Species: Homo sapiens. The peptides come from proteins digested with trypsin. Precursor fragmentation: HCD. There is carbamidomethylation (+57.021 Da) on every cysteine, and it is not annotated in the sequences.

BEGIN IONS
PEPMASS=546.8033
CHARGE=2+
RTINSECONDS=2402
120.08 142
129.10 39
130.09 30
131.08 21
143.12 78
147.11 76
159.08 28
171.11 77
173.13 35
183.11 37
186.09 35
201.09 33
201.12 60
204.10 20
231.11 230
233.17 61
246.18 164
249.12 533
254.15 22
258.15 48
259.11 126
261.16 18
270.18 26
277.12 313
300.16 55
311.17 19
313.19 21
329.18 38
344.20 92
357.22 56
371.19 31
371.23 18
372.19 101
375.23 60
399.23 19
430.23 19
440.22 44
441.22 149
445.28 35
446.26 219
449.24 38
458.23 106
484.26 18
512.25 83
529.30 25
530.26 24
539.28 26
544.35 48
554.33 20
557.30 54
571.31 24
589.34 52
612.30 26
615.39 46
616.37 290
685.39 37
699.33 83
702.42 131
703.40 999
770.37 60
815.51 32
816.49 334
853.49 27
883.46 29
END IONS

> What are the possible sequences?
EFISAVAQ[Deamidated]VK
Probability correct: 0.99

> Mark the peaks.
{"F immonium": 120.08, "y1-H2O": 129.10, "y1-NH3": 130.09, "internal SA-CO": 131.08, "internal AV-CO": 143.12, "y1": 147.11, "internal SA": 159.08, "internal AV": 171.11, "internal IS-CO": 173.13, "internal IS-H2O": 183.11, "internal AQ[Deamidated]": 201.09, "internal IS": 201.12, "internal FI-CO": 233.17, "y2": 246.18, "a2": 249.12, "internal SAV": 258.15, "b2-H2O": 259.11, "internal FI": 261.16, "b2": 277.12, "internal VAQ[Deamidated]": 300.16, "internal SAVA": 329.18, "y3-H2O": 357.22, "internal AVAQ[Deamidated]": 371.19, "internal ISAV": 371.23, "b3-H2O": 372.19, "y3": 375.23, "internal VAQ[Deamidated]V": 399.23, "y4": 446.26, "b5-H2O": 530.26, "y6": 616.37, "y7-H2O": 685.39, "y7": 703.40, "y8": 816.49}

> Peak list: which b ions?
b2.

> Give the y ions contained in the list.
y1, y2, y3, y4, y6, y7 and y8.

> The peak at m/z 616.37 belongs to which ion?
The identity of the m/z 616.37 peak is y6: the last 6 residues (AVAQVK), charge 1+.